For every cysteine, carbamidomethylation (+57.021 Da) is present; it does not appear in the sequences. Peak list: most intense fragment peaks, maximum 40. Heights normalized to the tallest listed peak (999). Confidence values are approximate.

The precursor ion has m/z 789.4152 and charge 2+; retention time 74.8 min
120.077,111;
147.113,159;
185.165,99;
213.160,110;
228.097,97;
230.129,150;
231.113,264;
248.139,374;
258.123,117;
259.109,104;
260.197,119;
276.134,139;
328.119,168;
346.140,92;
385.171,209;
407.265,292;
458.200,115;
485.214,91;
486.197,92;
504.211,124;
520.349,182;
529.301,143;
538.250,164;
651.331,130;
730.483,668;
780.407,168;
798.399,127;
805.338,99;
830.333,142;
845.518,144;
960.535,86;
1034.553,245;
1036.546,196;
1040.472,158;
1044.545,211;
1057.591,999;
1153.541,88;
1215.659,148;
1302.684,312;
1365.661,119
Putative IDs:
#1 QFSGTPDDPIIFLK [confident]
Mods: none
Chemical formula: C74H112N16O22
Precursor error: +1.4 ppm
From protein: Glutaminase A (SMACR_02525, A0A8S8ZQD4)
Termini: one end was not made by the enzyme
Stretches of unproven order: Q1-F2, G4-T5, P9-I10
Fragment matches: y1 (147.113), a2 (248.139), b2-H2O (258.123), b2-NH3 (259.109), y2 (260.197), b2 (276.134), b3-NH3 (346.140), y3 (407.265), b5-NH3 (504.211), y4 (520.349), y9^2 (529.301), internal PDDPI (538.250), internal PDDPII (651.331), y6 (730.483), precursor-H2O^2 (780.407), b8-H2O (830.333), y7 (845.518), y8 (960.535), b10-H2O (1040.472), y9 (1057.591), b11-H2O (1153.541), y11 (1215.659), y12 (1302.684)

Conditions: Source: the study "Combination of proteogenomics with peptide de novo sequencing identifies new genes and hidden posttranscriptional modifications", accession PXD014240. The sample was prepared from Sordaria macrospora. Recorded for this sample: strain: R19027 (wild type); genotype: wild type; genome: PRJNA391581; material: mycelium; time: 7 days; medium: BMM liquid medium; method: trypsin digestion, pH 8. Protein digestion was performed with trypsin.